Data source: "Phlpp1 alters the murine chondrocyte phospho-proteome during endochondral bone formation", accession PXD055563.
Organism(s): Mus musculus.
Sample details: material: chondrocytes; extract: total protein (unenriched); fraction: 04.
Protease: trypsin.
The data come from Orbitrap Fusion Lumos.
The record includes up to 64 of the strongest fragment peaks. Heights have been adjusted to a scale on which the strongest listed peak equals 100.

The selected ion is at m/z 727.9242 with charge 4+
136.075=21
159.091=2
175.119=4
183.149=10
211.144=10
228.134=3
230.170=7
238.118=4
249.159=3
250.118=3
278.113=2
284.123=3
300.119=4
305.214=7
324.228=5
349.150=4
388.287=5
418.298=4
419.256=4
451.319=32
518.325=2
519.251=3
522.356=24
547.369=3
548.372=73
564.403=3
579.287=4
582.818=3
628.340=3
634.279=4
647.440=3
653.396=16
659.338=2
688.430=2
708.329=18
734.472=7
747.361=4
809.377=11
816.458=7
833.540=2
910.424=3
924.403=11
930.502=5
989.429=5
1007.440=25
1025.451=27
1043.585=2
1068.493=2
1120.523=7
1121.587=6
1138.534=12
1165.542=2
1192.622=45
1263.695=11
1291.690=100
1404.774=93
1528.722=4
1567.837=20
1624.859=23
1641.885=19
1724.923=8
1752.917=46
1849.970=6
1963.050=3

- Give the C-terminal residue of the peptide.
  That is lysine (K).

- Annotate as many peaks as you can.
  [(136.075, "immonium Y"), (183.149, "int PL-CO"), (211.144, "int PL"), (228.134, "int GAV"), (305.214, "tag ion"), (324.228, "y3^2"), (349.150, "int YGQ"), (451.319, "y1"), (548.372, "y2"), (647.440, "y3"), (734.472, "y4"), (833.540, "y5"), (1121.587, "b9"), (1192.622, "b10"), (1263.695, "a11"), (1291.690, "b11"), (1404.774, "b12"), (1567.837, "b13"), (1624.859, "b14"), (1724.923, "a15"), (1752.917, "b15"), (1849.970, "b16"), (1963.050, "b17")]

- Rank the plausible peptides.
  [TMTpro]-SRPSSASSGAVLYGQPLLVSVPK[TMTpro] - 99%
Another precursor seems to contribute: [TMTpro]-NC[Carbamidomethyl]ETDTLINYMAK[TMTpro], 3+, precursor 727.71. Ions: y2 522.356, b2 579.287, y3 653.396, b3 708.329, b4 809.377, y4 816.458, b5 924.403, y5 930.502, b6 1025.451, y6 1043.585, b7 1138.534, b10 1528.722